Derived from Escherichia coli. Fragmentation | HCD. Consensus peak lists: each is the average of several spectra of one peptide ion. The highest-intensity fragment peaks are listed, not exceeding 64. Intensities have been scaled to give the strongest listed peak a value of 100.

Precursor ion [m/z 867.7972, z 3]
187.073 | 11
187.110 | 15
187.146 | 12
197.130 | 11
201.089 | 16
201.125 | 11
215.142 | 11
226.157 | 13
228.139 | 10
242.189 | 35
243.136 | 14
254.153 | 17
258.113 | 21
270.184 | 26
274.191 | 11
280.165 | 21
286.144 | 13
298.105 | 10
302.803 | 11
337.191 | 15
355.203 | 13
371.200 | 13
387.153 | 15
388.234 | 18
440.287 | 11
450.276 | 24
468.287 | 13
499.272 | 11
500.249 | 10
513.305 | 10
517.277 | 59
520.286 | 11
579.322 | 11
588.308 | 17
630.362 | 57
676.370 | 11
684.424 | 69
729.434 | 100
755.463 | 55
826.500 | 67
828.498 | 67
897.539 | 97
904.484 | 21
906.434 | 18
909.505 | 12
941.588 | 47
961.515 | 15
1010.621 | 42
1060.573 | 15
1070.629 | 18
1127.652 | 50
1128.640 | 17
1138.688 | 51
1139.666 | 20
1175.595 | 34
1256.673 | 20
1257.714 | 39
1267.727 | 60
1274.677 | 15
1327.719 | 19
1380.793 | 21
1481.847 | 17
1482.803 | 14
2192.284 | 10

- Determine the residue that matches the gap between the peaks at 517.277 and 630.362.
  The interval measures 113.085 and matches leucine or isoleucine (L/I), residue mass 113.084.

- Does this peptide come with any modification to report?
  Yes. Modification list: carbamidomethylation on the N-terminus.

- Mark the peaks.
  y2 at 274.191; y3 at 388.234; y4 at 517.277; y5 at 630.362; y6 at 729.434; y7 at 828.498; y8 at 941.588; y9 at 1070.629; y10 at 1127.652; y11 at 1256.673; y12 at 1327.719; b2 at 270.184; b4 at 513.305; b5 at 676.370; b7 at 904.484; b8 at 961.515; b9 at 1060.573; b10 at 1175.595; b10++ at 588.308; b11 at 1274.677; y3-NH3 at 371.200; y4-H2O at 499.272; y4-NH3 at 500.249; a2 at 242.189; int(EG) at 187.073; int(AE) at 201.089; int(EL-CO) at 215.142; int(EL) at 243.136; int(AEG) at 258.113; int(LDG) at 286.144; int(DGVD) at 387.153; int(KDYL) at 520.286; y10 iso1 at 1128.640

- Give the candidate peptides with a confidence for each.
  (cam)-LVKDYLDGVDVAEGELVVLENVR (90%)